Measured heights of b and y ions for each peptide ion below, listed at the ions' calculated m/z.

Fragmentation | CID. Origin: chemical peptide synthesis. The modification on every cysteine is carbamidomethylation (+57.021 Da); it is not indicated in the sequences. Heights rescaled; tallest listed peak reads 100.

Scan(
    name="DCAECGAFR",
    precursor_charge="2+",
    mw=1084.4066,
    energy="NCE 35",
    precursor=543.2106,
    m_z=[175.1190, 276.0649, 305.6419, 322.1874, 347.1020, 393.2245, 405.6818, 450.2459, 476.1446, 485.6971, 610.2766, 636.1752, 693.1967, 739.3192, 764.2338, 810.3563, 911.3022],
    y=[10, 41, 2, 36, 18, 7, 11, 38, 34, 11, 62, 17, 3, 57, 26, 100, 12],
    label=["y1", "b2", "y5++", "y2", "b3", "y3", "y7++", "y4", "b4", "y8++", "y5", "b5", "b6", "y6", "b7", "y7", "b8"]
)

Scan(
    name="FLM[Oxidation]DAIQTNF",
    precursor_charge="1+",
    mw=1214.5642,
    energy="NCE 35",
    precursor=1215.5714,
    m_z=[381.1768, 408.1952, 509.2354, 523.2221, 594.2592, 622.3195, 693.3566, 707.3433, 808.3835, 835.4019, 936.4495, 955.4189, 1050.4924, 1068.5031],
    y=[1, 6, 16, 14, 46, 10, 3, 100, 11, 62, 67, 10, 69, 6],
    label=["y3", "b3", "y4", "b4", "b5", "y5", "y6", "b6", "y7", "b7", "b8", "y8", "b9", "y9"]
)

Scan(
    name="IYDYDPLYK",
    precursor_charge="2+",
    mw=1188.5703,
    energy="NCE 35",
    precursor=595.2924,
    m_z=[277.1547, 310.1761, 392.1816, 520.3130, 538.7504, 555.2449, 635.3399, 670.2719, 798.4033, 880.4087, 913.4302, 1043.4720, 1076.4935],
    y=[22, 1, 12, 14, 5, 2, 9, 6, 18, 1, 100, 3, 12],
    label=["b2", "y2", "b3", "y4", "y8++", "b4", "y5", "b5", "y6", "b7", "y7", "b8", "y8"]
)

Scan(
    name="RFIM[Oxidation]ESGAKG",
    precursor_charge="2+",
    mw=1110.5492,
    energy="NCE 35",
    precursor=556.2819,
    m_z=[204.1343, 275.1714, 332.1928, 417.2609, 419.2249, 454.7184, 478.2313, 518.7659, 548.2675, 564.2963, 693.3389, 695.3029, 780.3709, 837.3923, 908.4294, 955.4553],
    y=[8, 2, 2, 6, 20, 1, 2, 4, 4, 3, 21, 2, 9, 15, 100, 2],
    label=["y2", "y3", "y4", "b3", "y5", "b8++", "y9++", "b9++", "y6", "b4", "b5", "y7", "b6", "b7", "b8", "y9"]
)

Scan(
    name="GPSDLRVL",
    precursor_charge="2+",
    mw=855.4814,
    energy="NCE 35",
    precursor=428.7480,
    m_z=[132.1019, 155.0815, 231.1703, 242.1135, 351.7109, 357.1405, 363.2007, 387.2714, 400.2372, 470.2245, 500.3555, 615.3824, 626.3256, 702.4145, 725.3940],
    y=[13, 41, 18, 21, 13, 36, 44, 44, 36, 15, 69, 51, 26, 100, 41],
    label=["y1", "b2", "y2", "b3", "y6++", "b4", "b7++", "y3", "y7++", "b5", "y4", "y5", "b6", "y6", "b7"]
)

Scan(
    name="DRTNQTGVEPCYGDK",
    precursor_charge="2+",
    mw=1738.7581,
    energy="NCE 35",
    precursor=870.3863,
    m_z=[319.1612, 373.1830, 434.6789, 482.2245, 484.2131, 487.2259, 549.7623, 563.2477, 615.2845, 627.2770, 629.7776, 642.2552, 684.2985, 716.3322, 734.8223, 739.3079, 773.3536, 797.3336, 812.8729, 872.4221, 967.4189, 1001.4647, 1024.4404, 1098.5175, 1125.4882, 1258.5481, 1367.5896, 1421.6115, 1468.6373, 1478.6328, 1593.6598],
    y=[4, 2, 1, 10, 1, 3, 2, 2, 4, 2, 1, 7, 14, 6, 3, 94, 7, 4, 53, 1, 3, 100, 9, 2, 7, 7, 2, 7, 2, 4, 11],
    label=["y3", "b3", "y7++", "y4", "y8++", "b4", "b10++", "y10++", "b5", "y11++", "b11++", "y5", "y12++", "b6", "y13++", "y6", "b7", "b14++", "y14++", "b8", "y8", "b9", "y9", "b10", "y10", "b11", "y12", "b12", "y13", "b13", "b14"]
)

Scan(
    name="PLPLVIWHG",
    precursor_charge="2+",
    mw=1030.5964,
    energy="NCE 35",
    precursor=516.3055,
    m_z=[211.1441, 213.0982, 399.1775, 411.2371, 421.2809, 467.7791, 478.7895, 611.3300, 633.4334, 724.4141, 819.5127, 821.4669],
    y=[23, 2, 7, 70, 3, 3, 18, 5, 6, 2, 2, 100],
    label=["b2", "y2", "y3", "y7++", "b4", "y8++", "b8++", "y5", "b6", "y6", "b7", "y7"]
)

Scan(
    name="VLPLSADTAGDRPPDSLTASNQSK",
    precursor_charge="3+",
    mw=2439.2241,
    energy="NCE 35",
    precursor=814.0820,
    m_z=[622.8095, 700.8600, 786.8843, 930.4401, 965.9587, 1009.4747, 1114.5431],
    y=[14, 10, 24, 14, 10, 19, 100],
    label=["y12++", "y13++", "y15++", "y18++", "y19++", "y20++", "y22++"]
)

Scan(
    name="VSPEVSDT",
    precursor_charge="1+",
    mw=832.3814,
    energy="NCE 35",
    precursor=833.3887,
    m_z=[413.2031, 421.1929, 512.2715, 599.3035, 647.2883, 714.3304, 734.3203],
    y=[10, 4, 25, 8, 100, 36, 2],
    label=["b4", "y4", "b5", "b6", "y6", "b7", "y7"]
)

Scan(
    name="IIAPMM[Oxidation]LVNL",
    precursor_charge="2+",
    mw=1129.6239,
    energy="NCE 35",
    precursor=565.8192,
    m_z=[227.1754, 246.1448, 298.2125, 345.2133, 395.2653, 458.2973, 526.3058, 605.3327, 673.3412, 786.4252, 833.4260, 885.4937, 904.4631, 999.5366, 1017.5471],
    y=[8, 28, 11, 2, 5, 17, 8, 2, 16, 8, 22, 100, 9, 14, 2],
    label=["b2", "y2", "b3", "y3", "b4", "y4", "b5", "y5", "b6", "b7", "y7", "b8", "y8", "b9", "y9"]
)

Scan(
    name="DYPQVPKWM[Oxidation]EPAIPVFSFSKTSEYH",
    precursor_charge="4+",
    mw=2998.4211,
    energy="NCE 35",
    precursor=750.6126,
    m_z=[570.6226, 603.2773, 714.8433, 799.7243, 832.7471, 855.4303, 875.4333, 907.7842],
    y=[20, 20, 20, 40, 40, 30, 40, 100],
    label=["y15+++", "b5", "y12++", "y20+++", "y21+++", "y15++", "y22+++", "y23+++"]
)

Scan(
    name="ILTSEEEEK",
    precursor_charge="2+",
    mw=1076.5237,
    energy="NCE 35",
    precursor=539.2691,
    m_z=[227.1754, 276.1554, 328.2231, 426.1851, 663.2832, 750.3152, 851.3629, 964.4470],
    y=[25, 4, 5, 4, 4, 14, 100, 5],
    label=["b2", "y2", "b3", "y7++", "y5", "y6", "y7", "y8"]
)

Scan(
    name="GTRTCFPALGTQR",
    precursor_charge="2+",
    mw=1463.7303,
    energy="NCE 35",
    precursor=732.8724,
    m_z=[303.1775, 315.1775, 371.7140, 404.2252, 416.2252, 445.2481, 461.2467, 502.7527, 531.2635, 574.3307, 575.7873, 576.2559, 581.7873, 645.3679, 653.8379, 704.3617, 723.3243, 742.4206, 820.3770, 889.4890, 891.4141, 1004.4982, 1049.5197, 1061.5197, 1150.5674, 1162.5674, 1290.6260],
    y=[2, 7, 2, 3, 3, 3, 13, 1, 3, 10, 4, 7, 3, 22, 9, 13, 100, 56, 3, 25, 18, 27, 17, 12, 33, 7, 17],
    label=["y2", "b3", "y7++", "y3", "b4", "y8++", "y4", "b9++", "b10++", "y5", "y10++", "b5", "b11++", "y6", "y11++", "y12++", "b6", "y7", "b7", "y8", "b8", "b9", "y9", "b10", "y10", "b11", "b12"]
)